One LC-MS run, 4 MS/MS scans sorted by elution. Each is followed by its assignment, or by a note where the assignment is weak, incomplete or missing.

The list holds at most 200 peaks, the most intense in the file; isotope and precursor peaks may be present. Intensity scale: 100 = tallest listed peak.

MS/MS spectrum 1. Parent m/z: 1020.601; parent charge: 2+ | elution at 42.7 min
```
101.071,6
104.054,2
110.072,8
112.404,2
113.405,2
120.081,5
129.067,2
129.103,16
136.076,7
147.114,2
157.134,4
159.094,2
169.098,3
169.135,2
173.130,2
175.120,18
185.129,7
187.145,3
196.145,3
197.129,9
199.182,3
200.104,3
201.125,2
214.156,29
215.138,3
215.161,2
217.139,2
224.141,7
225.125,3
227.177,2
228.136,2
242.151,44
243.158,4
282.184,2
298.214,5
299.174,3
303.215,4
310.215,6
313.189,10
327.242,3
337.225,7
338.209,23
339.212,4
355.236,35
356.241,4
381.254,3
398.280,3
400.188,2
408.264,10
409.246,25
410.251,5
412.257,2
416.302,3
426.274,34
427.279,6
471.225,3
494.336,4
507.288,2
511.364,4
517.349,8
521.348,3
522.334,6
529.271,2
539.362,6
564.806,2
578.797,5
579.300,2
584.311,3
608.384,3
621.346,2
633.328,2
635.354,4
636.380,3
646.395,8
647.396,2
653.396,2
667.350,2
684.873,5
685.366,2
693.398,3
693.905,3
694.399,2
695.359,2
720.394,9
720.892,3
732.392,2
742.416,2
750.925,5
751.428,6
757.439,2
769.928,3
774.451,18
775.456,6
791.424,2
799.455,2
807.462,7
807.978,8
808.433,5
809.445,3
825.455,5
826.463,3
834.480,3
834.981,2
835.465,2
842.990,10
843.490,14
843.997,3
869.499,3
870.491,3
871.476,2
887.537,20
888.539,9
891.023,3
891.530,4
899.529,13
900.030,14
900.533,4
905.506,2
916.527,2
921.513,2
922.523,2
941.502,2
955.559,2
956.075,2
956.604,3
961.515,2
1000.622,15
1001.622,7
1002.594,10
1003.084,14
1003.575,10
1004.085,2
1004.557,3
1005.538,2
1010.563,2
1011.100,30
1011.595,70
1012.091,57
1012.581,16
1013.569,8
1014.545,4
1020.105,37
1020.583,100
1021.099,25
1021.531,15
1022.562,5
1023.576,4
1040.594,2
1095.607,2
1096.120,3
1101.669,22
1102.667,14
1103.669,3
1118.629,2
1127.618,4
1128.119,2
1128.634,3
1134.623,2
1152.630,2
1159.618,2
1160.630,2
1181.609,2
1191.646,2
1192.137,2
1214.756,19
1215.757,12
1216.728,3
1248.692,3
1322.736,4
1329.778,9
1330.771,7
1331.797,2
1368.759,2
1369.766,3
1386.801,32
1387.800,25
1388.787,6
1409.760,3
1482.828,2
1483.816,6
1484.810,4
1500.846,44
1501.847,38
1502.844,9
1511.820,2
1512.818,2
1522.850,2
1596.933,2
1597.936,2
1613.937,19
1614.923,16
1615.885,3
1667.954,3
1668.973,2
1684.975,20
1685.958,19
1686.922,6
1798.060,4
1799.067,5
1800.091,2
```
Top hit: QLIALNGDLTLLQETLKR selected as M+1 (confidence 0.99)
From protein: mannose-1-phosphate guanylyltransferase (DVU_0697, Q72E81)
Location: 32-49
Annotation:
a1	101.071
internal IA-CO	157.134
y1	175.120
internal IA	185.129
internal LT-CO	187.145
internal LT-H2O	197.129
internal LI-CO	199.182
a2	214.156
internal LT	215.138
a2 isotope	215.161
b2-H2O	224.141
b2-NH3	225.125
internal LI	227.177
internal LN	228.136
b2	242.151
internal LIA	298.214
internal ALN	299.174
y2	303.215
a3	327.242
b3-H2O	337.225
b3-NH3	338.209
b3-NH3 isotope	339.212
b3	355.236
b3 isotope	356.241
a4	398.280
internal LNGD	400.188
b4-H2O	408.264
b4-NH3	409.246
b4-NH3 isotope	410.251
internal IALN	412.257
y3	416.302
b4	426.274
b4 isotope	427.279
a5	511.364
y4	517.349
b5-H2O	521.348
b5-NH3	522.334
b5	539.362
b6-NH3	636.380
y5	646.395
y5 isotope	647.396
b6	653.396
b7-NH3	693.398
b7-NH3 isotope	694.399
y13-NH3^2+	742.416
y13^2+	750.925
y13^2+ isotope	751.428
y6	774.451
y6 isotope	775.456
y14^2+	807.462
b8-NH3	808.433
b8	825.455
b8 isotope	826.463
y15-NH3^2+	834.480
y15-NH3^2+ isotope	834.981
y15^2+	842.990
y15^2+ isotope	843.490
y15^2+ 2nd isotope	843.997
y7	887.537
y7 isotope	888.539
y16-NH3^2+	891.023
y16-NH3^2+ isotope	891.530
y16^2+	899.529
y16^2+ isotope	900.030
y16^2+ 2nd isotope	900.533
b9-NH3	921.513
b9-NH3 isotope	922.523
y17^2+	956.075
y8	1000.622
y8 isotope	1001.622
prec-H2O^2+	1011.100
prec-NH3^2+	1011.595
prec-NH3^2+ isotope	1012.091
prec^2+	1020.105
b10-NH3	1022.562
y9	1101.669
y9 isotope	1102.667
y9 2nd isotope	1103.669
y10	1214.756
y10 isotope	1215.757
y11	1329.778
y11 isotope	1330.771
y12-NH3	1369.766
y12	1386.801
y12 isotope	1387.800
y13-H2O	1482.828
y13-NH3	1483.816
y13-NH3 isotope	1484.810
y13	1500.846
y13 isotope	1501.847
y13 2nd isotope	1502.844
b14	1522.850
y14	1613.937
y15-NH3	1667.954
y15	1684.975
y16	1798.060
y16 isotope	1799.067

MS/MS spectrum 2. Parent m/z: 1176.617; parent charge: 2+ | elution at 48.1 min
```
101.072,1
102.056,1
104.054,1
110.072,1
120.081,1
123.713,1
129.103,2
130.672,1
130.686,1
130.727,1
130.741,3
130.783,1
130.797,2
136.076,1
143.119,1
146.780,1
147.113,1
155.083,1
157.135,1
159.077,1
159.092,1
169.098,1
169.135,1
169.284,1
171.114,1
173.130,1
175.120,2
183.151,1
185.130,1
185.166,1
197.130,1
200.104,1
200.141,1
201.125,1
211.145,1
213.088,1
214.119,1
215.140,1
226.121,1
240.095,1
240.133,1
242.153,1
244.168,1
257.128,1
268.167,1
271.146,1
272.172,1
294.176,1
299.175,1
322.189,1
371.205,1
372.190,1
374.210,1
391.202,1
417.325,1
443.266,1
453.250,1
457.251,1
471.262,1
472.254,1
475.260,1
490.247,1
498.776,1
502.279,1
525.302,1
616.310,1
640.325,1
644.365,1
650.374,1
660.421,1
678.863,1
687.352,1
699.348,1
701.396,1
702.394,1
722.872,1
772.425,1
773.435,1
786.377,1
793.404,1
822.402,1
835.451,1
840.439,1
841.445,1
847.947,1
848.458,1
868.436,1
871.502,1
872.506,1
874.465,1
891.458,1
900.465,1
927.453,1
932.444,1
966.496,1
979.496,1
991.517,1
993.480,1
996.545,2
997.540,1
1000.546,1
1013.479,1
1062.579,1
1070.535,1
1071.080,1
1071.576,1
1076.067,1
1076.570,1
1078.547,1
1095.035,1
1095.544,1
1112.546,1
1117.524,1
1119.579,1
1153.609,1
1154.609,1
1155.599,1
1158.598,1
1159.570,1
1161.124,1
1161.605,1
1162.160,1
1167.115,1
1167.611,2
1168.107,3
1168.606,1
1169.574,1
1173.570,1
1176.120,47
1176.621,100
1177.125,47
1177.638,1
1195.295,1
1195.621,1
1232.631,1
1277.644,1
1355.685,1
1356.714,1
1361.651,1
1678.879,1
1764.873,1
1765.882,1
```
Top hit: SLGNVVSPLEMIDRYGLNAFR selected as M+1 (confidence 0.90)
From protein: Methionine--tRNA ligase (metG, Q72AE2)
Location: 300-320
Annotation:
immonium E	102.056
immonium M	104.054
immonium F	120.081
immonium Y	136.076
a2	173.130
y1	175.120
b2	201.125
b3-H2O	240.133
internal LNA	299.175
y2	322.189
b4	372.190
a5	443.266
b5-H2O	453.250
b5	471.262
y4-NH3	490.247
b7-NH3	640.325
y7	840.439
y7 isotope	841.445
y14^2+	847.947
y15^2+	891.458
b10	996.545
b10 isotope	997.540
y19^2+	1076.067
y19^2+ isotope	1076.570
prec-H2O^2+	1167.115
prec-NH3^2+	1167.611
prec-NH3^2+ isotope	1168.107
prec-NH3^2+ 2nd isotope	1168.606
prec^2+	1176.120
prec^2+ isotope	1176.621
prec^2+ 2nd isotope	1177.125
b13	1355.685
y15-NH3	1764.873
y15-NH3 isotope	1765.882

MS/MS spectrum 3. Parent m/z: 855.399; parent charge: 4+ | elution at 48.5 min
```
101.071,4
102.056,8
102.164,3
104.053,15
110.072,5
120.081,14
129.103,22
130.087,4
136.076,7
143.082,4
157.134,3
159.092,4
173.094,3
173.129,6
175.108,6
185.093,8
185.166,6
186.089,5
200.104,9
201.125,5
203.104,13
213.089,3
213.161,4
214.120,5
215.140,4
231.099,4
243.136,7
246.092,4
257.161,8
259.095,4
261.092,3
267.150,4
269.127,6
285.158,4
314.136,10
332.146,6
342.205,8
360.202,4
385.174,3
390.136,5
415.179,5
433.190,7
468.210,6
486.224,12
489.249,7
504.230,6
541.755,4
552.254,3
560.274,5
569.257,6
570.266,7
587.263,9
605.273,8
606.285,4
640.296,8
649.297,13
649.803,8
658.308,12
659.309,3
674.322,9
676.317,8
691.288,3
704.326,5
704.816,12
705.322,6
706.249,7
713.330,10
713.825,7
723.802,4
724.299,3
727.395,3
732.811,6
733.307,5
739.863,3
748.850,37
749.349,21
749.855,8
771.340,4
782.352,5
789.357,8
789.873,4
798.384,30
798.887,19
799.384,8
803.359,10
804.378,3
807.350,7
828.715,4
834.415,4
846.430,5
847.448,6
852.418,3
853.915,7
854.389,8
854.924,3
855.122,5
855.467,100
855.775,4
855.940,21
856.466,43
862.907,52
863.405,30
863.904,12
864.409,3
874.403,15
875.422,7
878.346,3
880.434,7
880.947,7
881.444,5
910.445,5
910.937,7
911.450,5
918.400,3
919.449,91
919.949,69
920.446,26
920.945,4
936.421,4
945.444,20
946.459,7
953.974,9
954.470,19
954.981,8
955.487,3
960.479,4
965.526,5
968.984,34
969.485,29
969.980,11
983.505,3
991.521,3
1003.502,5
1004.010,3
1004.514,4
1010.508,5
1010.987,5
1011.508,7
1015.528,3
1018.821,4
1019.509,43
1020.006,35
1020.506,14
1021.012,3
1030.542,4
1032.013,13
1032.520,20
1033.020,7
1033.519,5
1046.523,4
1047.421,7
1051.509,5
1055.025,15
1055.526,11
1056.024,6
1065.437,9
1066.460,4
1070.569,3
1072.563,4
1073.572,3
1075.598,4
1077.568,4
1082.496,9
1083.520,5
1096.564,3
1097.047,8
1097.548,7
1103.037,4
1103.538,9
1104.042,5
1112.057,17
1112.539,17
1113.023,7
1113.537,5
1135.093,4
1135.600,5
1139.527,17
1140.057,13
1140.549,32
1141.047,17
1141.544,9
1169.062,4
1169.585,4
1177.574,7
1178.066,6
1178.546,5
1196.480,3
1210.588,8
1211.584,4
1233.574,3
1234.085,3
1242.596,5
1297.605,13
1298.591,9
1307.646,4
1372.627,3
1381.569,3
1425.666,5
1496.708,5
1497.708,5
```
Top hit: TTETATAMEQMN[Deamidated]ATVLEVAQSAGHAAENAENAR (confidence 0.30); TTETATAMEQ[Deamidated]MNATVLEVAQSAGHAAENAENAR (confidence 0.30); TTETATAMEQMNATVLEVAQSAGHAAENAENAR selected as M+1 (confidence 0.25)
From protein: Methyl-accepting chemotaxis protein (DVU_2738, Q727W6)
Location: 552-584
Annotation, assuming the first:
immonium Q	101.071
immonium E	102.056
immonium M	104.053
immonium H	110.072
internal AA	143.082
internal TA	173.094
internal TV-CO	173.129
a2	175.108
b2-H2O	185.093
internal VL-CO	185.166
internal NA	186.089
internal AQ	200.104
internal TV	201.125
b2	203.104
internal TE-H2O	213.089
internal VL	213.161
internal LE-CO	215.140
internal TE	231.099
internal LE	243.136
internal ME	261.092
b3-H2O	314.136
b3	332.146
internal VLE	342.205
y3	360.202
b4-H2O	415.179
b4	433.190
b5-H2O	486.224
y4	489.249
b5	504.230
y10^2+	541.755
y5	560.274
y11^2+	570.266
b6-H2O	587.263
b6	605.273
y13-H2O^2+	640.296
y13^2+	649.297
y13^2+ isotope	649.803
b7-H2O	658.308
b7-H2O isotope	659.309
y6	674.322
b7	676.317
y14-H2O^2+	704.326
y14-NH3^2+	704.816
y14-NH3^2+ isotope	705.322
y14^2+	713.330
y14^2+ isotope	713.825
y15^2+	748.850
y15^2+ isotope	749.349
y15^2+ 2nd isotope	749.855
b8-H2O	789.357
y16-NH3^2+	789.873
y16^2+	798.384
y16^2+ isotope	798.887
y16^2+ 2nd isotope	799.384
y7	803.359
b8	807.350
y17^2+	862.907
y17^2+ isotope	863.405
y17^2+ 2nd isotope	863.904
y17^2+ 3rd isotope	864.409
y8	874.403
y18-H2O^2+	910.445
y18-NH3^2+	910.937
b9-H2O	918.400
y18^2+	919.449
y18^2+ isotope	919.949
y18^2+ 2nd isotope	920.446
y18^2+ 3rd isotope	920.945
y9	945.444
y19-NH3^2+	960.479
y19^2+	968.984
y19^2+ isotope	969.485
y19^2+ 2nd isotope	969.980
y20-H2O^2+	1010.508
y20-NH3^2+	1010.987
y20^2+	1019.509
y20^2+ isotope	1020.006
y20^2+ 2nd isotope	1020.506
y20^2+ 3rd isotope	1021.012
y21-NH3^2+	1046.523
b10-NH3	1047.421
y21^2+	1055.025
y21^2+ isotope	1055.526
y21^2+ 2nd isotope	1056.024
y10	1082.496
y22-H2O^2+	1103.538
y22-H2O^2+ isotope	1104.042
y22^2+	1112.539
y11	1139.527
y23-H2O^2+	1169.062
y24-NH3^2+	1233.574
y24-NH3^2+ isotope	1234.085
y13	1297.605
b13	1381.569
y14	1425.666
y15	1496.708
y15 isotope	1497.708

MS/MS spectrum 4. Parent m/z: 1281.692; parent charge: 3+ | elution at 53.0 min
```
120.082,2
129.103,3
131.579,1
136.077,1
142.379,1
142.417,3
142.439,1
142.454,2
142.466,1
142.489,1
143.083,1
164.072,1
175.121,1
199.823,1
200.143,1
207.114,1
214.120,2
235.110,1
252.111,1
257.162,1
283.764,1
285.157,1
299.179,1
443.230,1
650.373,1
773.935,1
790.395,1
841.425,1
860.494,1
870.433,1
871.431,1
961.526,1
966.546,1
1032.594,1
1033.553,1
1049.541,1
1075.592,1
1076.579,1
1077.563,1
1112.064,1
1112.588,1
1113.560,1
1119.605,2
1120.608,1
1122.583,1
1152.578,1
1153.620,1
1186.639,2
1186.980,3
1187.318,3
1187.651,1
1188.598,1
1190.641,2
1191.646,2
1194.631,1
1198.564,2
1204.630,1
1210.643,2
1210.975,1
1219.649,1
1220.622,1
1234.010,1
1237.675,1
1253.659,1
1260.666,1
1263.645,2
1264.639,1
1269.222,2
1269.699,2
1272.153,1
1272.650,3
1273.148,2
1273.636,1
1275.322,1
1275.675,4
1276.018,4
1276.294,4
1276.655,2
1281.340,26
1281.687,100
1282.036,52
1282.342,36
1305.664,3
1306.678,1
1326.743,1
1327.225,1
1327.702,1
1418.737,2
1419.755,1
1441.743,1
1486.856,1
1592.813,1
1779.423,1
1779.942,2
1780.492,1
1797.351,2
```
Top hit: AAAAPMEEVIVLRN[Deamidated]VQFALNSAKLDASATSILTEAAR (confidence 0.20); AAAAPMEEVIVLRNVQFALNSAKLDASATSILTEAAR selected as M+1 (confidence 0.20); AAAAPMEEVIVLRNVQ[Deamidated]FALNSAKLDASATSILTEAAR (confidence 0.20); AAAAPMEEVIVLRNVQFALN[Deamidated]SAKLDASATSILTEAAR (confidence 0.10)
Annotation, assuming the first:
immonium F	120.082
b2	143.083
y1	175.121
b3	214.120
a4	257.162
b4	285.157
y15^2+	773.935
y8	860.494
y9	961.526
y19^2+	966.546
y10	1032.594
y21^2+	1075.592
y11	1119.605
y11 isotope	1120.608
y12	1190.641
y12 isotope	1191.646
b23-NH3^2+	1204.630
y24-H2O^2+	1237.675
b24-H2O^2+	1260.666
b24^2+	1269.699
prec-H2O^3+	1275.675
prec-H2O^3+ isotope	1276.018
prec^3+	1281.687
y13	1305.664
y13 isotope	1306.678
b25^2+	1327.225
y14	1418.737
b28^2+	1441.743

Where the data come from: The study's record names Nitratidesulfovibrio vulgaris str. Hildenborough and Methanococcus maripaludis S2. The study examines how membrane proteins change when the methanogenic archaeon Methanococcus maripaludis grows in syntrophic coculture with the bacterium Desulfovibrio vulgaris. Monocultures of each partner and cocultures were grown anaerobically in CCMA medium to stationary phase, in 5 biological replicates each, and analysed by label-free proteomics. The peptides result from digestion with trypsin. Measured on Orbitrap Exploris 480 (HCD).